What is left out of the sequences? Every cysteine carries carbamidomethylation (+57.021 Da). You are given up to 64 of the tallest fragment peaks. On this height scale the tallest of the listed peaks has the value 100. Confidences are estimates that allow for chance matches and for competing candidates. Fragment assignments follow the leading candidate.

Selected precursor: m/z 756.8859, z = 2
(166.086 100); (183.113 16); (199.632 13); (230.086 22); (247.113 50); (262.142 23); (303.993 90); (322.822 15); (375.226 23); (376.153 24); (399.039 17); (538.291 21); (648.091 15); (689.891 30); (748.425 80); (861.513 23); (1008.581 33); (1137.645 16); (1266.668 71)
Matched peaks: 262.142 [y2]; 375.226 [y3]; 538.291 [y4]; 748.425 [y6]; 861.513 [y7]; 1008.581 [y8]; 1266.668 [y10]; 247.113 [b2]; 376.153 [b3]; 183.113 [b2-64]
Interpretation: VM[Oxidation]EEFLPLYLDK
Probability: 99%
Also possible: none close
Modifications: oxidation on M2; Formula: C71H109N13O21S; Precursor error: -0.6 ppm; Explained intensity: 53%; Bond coverage: 8 of 11; Protein: Aldehyde dehydrogenase family 3 member A2b isoform X1 (aldh3a2b, A0AC58I8M7); Residues: 149-160; Measured neutral mass: 1511.757 Da

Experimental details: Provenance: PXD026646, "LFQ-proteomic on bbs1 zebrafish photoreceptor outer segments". Sample origin: Danio rerio. Sample details: material: photoreceptor outer segments (retina); genotype: bbs1 knockout; time: adult, 5 months; extract: sucrose gradient enriched outer segments. Proteins were subjected to digestion with trypsin. Instrument = Q Exactive HF; fragmentation = HCD.